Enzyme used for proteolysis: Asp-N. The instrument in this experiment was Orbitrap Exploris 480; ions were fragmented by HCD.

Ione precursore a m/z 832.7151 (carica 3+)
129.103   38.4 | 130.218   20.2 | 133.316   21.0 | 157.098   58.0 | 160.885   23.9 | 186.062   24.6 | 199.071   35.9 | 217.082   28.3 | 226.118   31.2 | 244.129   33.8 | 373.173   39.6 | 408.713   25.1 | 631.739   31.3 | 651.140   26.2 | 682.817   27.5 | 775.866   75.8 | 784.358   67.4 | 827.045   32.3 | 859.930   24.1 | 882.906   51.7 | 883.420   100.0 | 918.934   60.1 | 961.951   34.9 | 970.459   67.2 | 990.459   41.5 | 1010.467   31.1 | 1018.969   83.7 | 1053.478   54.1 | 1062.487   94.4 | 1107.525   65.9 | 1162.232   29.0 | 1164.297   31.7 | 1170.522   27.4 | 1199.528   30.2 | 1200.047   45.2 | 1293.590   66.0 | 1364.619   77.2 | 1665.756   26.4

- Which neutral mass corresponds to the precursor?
  2495.123 Da, which is the difference m/z − 1.00728 multiplied by 3.

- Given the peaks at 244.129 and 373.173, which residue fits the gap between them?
  gap=129.044; residue=glutamate (E); residue mass=129.043

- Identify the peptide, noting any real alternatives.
  VGSESGGSAVDSVAGEHSVSGRSSAYG
Posterior probability: 99%

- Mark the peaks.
  883.42 y9; 1062.49 y23^2; 1018.97 y22^2; 1364.62 y14; 775.87 y16^2; 784.36 y8; 970.46 y10; 1293.59 y13; 1107.53 y11; 157.10 b2; 1053.48 y23-18^2; 882.91 y18^2; 990.46 y21^2; 373.17 b4; 129.10 a2; 199.07 internal SE-18; 961.95 y20^2; 244.13 b3; 827.05 precursor-17^3; 226.12 b3-18; 1010.47 y22-17^2; 217.08 internal SE; 682.82 y14^2; 1170.52 y25^2; 1665.76 y17

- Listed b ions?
  b2, b3 and b4.